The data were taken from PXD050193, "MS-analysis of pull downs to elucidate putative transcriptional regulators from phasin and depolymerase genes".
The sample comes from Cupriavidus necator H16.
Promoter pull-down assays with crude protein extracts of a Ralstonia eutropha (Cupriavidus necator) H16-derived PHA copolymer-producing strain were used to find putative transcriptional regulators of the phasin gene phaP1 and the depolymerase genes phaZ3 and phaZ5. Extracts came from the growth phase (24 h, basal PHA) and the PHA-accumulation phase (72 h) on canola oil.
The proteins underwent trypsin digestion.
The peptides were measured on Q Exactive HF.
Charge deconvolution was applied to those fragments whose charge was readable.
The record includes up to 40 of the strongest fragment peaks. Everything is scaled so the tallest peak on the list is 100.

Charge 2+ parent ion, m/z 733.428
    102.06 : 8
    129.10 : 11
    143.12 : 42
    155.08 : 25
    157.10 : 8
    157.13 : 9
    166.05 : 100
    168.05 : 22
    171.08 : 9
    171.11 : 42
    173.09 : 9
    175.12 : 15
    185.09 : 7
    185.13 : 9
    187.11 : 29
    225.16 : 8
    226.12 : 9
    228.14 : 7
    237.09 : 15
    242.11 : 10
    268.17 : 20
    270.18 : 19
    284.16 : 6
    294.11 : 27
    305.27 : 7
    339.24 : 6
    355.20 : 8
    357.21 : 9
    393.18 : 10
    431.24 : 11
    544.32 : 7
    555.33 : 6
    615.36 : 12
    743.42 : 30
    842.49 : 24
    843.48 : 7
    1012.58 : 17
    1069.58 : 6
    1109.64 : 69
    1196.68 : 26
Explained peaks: 143.12: a2, 155.08: int PG, 157.10: int SP-CO, 157.13: int AL-CO, 171.11: b2, 175.12: y1, 185.09: int SP, 185.13: int AL, 187.11: int VS, 228.14: int VQ, 242.11: int SPG, 268.17: int PGL, 270.18: b3, 284.16: int VSP, 355.20: int SPGL, 357.21: b4, 431.24: y3, 544.32: y4, 555.33: y10^2, 615.36: y5, 743.42: y6, 842.49: y7, 1012.58: y9, 1109.64: y10, 1196.68: y11
Proposed sequence: GLVSPGLVQALQQR
Assignment confidence: high, 99%
Intensity explained: 65% | Bonds covered: 10 of 13 | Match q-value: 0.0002 | Protein match: Glutathione hydrolase proenzyme (ggt, Q0KCN2) | Precursor neutral mass: 1464.841 Da | Order not fixed by the main ion series: G1-L2, G6-L7